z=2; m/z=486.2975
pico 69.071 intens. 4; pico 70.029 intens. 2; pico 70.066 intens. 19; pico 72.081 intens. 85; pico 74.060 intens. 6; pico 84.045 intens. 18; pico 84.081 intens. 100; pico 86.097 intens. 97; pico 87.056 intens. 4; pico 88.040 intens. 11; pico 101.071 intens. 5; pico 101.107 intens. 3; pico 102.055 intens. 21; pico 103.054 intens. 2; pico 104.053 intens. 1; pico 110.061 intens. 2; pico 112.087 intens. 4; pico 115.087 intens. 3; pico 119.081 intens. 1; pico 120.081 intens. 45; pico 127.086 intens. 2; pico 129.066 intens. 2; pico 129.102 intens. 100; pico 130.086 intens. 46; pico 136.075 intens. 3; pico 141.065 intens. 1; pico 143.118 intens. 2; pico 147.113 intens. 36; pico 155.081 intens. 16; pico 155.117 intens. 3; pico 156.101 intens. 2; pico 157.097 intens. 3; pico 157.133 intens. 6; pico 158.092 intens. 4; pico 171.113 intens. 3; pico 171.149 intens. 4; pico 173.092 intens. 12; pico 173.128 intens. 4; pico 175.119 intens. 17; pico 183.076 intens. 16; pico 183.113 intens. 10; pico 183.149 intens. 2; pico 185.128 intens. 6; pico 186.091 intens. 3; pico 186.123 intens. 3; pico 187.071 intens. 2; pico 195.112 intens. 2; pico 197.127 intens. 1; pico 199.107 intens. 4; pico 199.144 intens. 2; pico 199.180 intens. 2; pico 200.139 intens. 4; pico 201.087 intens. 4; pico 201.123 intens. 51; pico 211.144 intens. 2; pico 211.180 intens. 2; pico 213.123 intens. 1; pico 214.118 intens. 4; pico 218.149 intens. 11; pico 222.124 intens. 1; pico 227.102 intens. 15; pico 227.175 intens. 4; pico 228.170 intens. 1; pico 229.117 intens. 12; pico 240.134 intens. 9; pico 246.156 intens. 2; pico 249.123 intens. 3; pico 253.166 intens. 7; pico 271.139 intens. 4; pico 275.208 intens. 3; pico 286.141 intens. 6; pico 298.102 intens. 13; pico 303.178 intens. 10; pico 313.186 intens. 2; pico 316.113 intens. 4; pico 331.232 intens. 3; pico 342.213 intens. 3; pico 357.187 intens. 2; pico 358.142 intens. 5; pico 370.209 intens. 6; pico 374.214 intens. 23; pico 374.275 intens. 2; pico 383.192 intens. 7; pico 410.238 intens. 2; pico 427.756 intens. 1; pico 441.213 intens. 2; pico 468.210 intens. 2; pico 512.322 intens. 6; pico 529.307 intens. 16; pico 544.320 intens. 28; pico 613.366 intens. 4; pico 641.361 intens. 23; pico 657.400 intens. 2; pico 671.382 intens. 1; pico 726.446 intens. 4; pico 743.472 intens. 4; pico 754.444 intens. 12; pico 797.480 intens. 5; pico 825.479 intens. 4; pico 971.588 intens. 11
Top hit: IRIEELAK
P(correct): 0.90
PTMs: none; Elemental formula: C43H78N12O13; Calculated monoisotopic mass: 970.5811 Da; Precursor error: -0.7 ppm; Matched intensity: 51%; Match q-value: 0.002; Protein: ABC transporter family protein (BG04_3512, A0A0B6AHV6); Residues: 116-123; Species: Priestia megaterium
What each peak is:
147.113  y1
218.149  y2
331.232  y3
512.322  b4
641.361  b5
754.444  b6
825.479  b7
129.102  y1-H2O
130.086  y1-NH3
200.139  y2-H2O
201.123  y2-NH3
253.166  b2-NH3
613.366  a5
726.446  a6
971.588  parent
84.045  immonium E-H2O
84.081  immonium K-NH3
86.097  immonium L/I
101.107  immonium K
102.055  immonium E
112.087  immonium R-NH3

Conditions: Species: Priestia megaterium NBRC 15308 = ATCC 14581. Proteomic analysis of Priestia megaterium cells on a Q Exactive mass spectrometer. The sample: strain: NBRC 15308 (ATCC 14581). Digested with trypsin. Spectrometer: Q Exactive.